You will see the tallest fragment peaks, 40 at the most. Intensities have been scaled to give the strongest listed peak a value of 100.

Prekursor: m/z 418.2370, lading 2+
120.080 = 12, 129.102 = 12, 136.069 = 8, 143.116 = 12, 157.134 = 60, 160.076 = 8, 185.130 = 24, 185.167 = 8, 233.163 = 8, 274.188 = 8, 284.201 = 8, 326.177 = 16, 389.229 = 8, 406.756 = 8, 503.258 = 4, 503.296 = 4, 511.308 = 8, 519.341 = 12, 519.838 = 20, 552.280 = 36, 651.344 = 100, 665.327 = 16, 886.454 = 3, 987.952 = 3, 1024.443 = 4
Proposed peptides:
  AIVYDVR (prob. 75%)
Measured neutral mass: 834.459 Da
Peaks accounted for: a2 (157.134), b2 (185.130), y2 (274.188), b3 (284.201), y5 2+ (326.177), y4 (552.280), y5 (651.344)

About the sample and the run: Schwanniomyces etchellsii was grown in freshwater-based (YPD) or seawater-based (SW-YPD) medium and sampled at different growth stages. Proteomes were compared to find molecular features behind its halotolerance. Sample details: organism: Schwanniomyces etchellsii; strain: CECT 11406; material: yeast cells. Protease: trypsin. Recorded on TripleTOF 6600+.